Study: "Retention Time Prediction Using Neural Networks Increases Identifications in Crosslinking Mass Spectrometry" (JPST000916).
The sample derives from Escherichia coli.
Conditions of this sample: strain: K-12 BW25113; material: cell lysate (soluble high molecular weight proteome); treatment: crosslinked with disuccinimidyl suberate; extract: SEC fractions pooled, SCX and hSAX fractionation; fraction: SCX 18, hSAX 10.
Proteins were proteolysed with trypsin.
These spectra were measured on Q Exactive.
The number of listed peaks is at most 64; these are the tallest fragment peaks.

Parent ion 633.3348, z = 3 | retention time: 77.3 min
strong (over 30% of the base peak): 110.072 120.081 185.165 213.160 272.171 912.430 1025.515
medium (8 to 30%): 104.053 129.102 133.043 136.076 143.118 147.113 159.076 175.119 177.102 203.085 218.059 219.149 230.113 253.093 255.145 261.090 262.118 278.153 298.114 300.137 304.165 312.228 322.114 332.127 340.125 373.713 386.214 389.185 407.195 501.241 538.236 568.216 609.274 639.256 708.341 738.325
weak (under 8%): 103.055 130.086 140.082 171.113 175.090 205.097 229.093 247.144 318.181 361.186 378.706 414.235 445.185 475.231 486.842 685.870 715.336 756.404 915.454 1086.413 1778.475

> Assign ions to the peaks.
147.11 [y1]; 278.15 [y2]; 407.20 [y3]; 538.24 [y4]; 609.27 [y5]; 708.34 [y6]; 912.43 [y8]; 1025.52 [y9]; 213.16 [b2]; 312.23 [b3]; 129.10 [y1-H2O]; 130.09 [y1-NH3]; 389.19 [y3-H2O]; 756.40 [b7-H2O]; 185.17 [a2]; 143.12 [internal-LG-CO]; 171.11 [internal-LG]; 175.09 [internal-AM-CO]; 177.10 [internal-GF-CO]; 203.09 [internal-AM]; 205.10 [internal-GF]; 219.15 [internal-VF-CO]; 229.09 [internal-NN]; 247.14 [internal-VF]; 261.09 [internal-ME]; 262.12 [internal-FN]; 304.17 [internal-GFV]; 318.18 [internal-LGF]; 332.13 [internal-AME]; 361.19 [internal-VFN]; 414.24 [internal-NSVL]; 475.23 [internal-VFNN]; 104.05 [imm M]; 120.08 [imm F]

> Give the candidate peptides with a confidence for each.
IVVFNNSVLGFVAMEMK
Probability: 0.99